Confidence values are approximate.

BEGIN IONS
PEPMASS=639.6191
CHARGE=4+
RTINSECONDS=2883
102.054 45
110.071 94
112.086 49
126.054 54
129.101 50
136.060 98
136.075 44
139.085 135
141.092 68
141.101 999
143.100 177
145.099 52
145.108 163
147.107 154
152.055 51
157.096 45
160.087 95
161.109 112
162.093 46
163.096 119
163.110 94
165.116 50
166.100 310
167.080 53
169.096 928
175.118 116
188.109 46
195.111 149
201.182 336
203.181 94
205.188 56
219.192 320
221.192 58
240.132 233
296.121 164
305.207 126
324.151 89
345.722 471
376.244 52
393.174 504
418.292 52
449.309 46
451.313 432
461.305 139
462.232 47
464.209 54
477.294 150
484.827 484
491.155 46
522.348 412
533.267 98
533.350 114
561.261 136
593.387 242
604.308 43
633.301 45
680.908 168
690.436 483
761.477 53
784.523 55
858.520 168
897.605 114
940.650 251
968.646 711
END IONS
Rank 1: [iTRAQ8plex]-RPLILAPPES[Phospho]PAAPAPAAK[iTRAQ8plex], probability 99%
Calculated mass: 2554.4498 Da | Mass error: -1.0 ppm | Matched intensity: 43% | Protein match: Ribosomal L1 domain-containing protein CG13096 (CG13096, Q9VLK2) | Location: 80-98 | Taxon: Drosophila melanogaster | Order not shown by the fragments: P2-I4, P8-A13
Assigned peaks: b6 (968.646), b6++ (484.827), y4 (690.436), y4++ (345.722), y1 (451.313), y2 (522.348), a6 (940.650), y3 (593.387), PAA internal (240.132), y6 (858.520), b10-H3PO4++ (680.908), b1 (461.305), whole tag (305.207), b5 (897.605), b7++ (533.350), PPE internal (324.151), b4 (784.523), y5 (761.477), immonium R-NH3 (112.086), b5++ (449.309), immonium E (102.054)

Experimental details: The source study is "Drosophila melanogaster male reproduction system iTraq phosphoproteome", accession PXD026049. Taxon: Drosophila melanogaster. Male reproductive systems (testis, accessory gland, ejaculatory duct and bulb) dissected; proteins extracted, digested, iTRAQ-labelled, phosphopeptides enriched with TiO2; LC-MS/MS on Q Exactive HF. Sample details: material: male reproductive system (testis, accessory gland, ejaculatory duct, ejaculatory bulb); extract: TiO2 phosphopeptide enrichment; mixed conditions: Wolbachia wMel-infected and uninfected males, 3 replicates each. Cleavage enzyme: trypsin. Mass spectrometer: Q Exactive HF. Fragmentation method: HCD.